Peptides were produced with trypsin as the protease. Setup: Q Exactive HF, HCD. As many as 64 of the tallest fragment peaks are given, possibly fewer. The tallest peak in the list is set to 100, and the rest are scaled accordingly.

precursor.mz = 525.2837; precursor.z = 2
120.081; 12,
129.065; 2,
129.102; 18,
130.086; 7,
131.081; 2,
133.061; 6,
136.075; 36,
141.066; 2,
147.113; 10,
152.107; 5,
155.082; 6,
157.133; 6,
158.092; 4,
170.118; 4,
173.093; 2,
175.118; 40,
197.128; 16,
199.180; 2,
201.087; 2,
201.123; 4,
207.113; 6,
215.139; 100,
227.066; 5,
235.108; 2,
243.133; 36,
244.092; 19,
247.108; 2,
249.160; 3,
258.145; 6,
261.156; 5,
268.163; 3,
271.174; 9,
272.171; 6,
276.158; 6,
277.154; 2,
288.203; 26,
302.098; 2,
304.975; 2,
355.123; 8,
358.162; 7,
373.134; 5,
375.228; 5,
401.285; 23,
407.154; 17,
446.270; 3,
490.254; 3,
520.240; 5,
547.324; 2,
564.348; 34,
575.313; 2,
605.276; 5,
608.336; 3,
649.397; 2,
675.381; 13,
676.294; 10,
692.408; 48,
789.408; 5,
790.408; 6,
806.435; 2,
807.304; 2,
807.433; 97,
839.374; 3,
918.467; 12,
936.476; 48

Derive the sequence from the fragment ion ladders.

The precursor at m/z 525.2837, charge 2+, has a neutral mass of 1048.553 Da.

The y ladder begins at 19.018 (water plus a proton) and is read from the C-terminus:
y1 175.118: +156.100 = R
y2 288.203: +113.085 = L/I
y3 401.285: +113.082 = L/I
y4 564.348: +163.063 = Y
y5 692.408: +128.060 = Q
y6 807.433: +115.025 = D
y7 936.476: +129.043 = E
Going from the last y ion to the whole peptide (MH+): 113.08 = L/I

For the b series, read from the N-terminus and start from a proton (1.007):
b2 243.133: +242.126 = possibly E + L/I, or K + N
b3 358.162: +115.029 = D

The matched sequence, LEDQYIIR, has a theoretical mass of 1048.555 Da. The mass differences alone cannot distinguish L from I.

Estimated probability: 0.99
Marked peaks:
136.075 immonium Y
158.092 y1-NH3
175.118 y1
215.139 a2
243.133 b2
244.092 DQ internal
249.160 YI-CO internal
271.174 y2-NH3
277.154 YI internal
288.203 y2
355.123 EDQ-H2O internal
358.162 b3
373.134 EDQ internal
401.285 y3
407.154 DQY internal
520.240 DQYI internal
547.324 y4-NH3
564.348 y4
675.381 y5-NH3
692.408 y5
790.408 y6-NH3
807.433 y6
918.467 y7-H2O
936.476 y7